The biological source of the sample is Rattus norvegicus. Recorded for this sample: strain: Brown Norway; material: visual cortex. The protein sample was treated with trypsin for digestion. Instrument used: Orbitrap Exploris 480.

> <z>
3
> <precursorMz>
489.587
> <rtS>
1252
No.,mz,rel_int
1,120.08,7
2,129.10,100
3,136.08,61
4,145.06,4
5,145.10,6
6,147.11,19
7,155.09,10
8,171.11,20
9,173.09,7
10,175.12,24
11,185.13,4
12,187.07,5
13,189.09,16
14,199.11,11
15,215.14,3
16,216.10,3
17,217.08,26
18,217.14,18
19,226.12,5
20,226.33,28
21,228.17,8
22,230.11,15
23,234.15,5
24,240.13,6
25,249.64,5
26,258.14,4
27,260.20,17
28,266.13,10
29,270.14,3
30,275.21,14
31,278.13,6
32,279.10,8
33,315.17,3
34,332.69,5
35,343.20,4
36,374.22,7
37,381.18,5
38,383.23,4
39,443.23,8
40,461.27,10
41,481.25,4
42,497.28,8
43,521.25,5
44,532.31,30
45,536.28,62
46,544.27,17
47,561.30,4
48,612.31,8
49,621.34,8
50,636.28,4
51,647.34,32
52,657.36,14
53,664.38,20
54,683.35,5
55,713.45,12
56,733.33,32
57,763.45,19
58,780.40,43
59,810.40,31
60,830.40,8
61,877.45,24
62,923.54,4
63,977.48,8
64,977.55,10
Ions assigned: y1-H2O (129.10), imm. Y (136.08), y1 (147.11), b2-H2O (226.12), y5-NH3²⁺ (258.14), y2 (275.21), b3 (315.17), internal-QTL (343.20), b4 (443.23), y4 (461.27), y5 (532.31), b5 (544.27), y6 (647.34), b6 (657.36), y7 (810.40)
Putative peptide: KDAQTLYDAGEKK (99%)
Calculated mass: 1465.7413 Da | Matched intensity: 38% | Bonds covered: 9 of 12 | From protein: Annexin A3 (Anxa3, P14669) | Location: 178-190 | Organism: Rattus norvegicus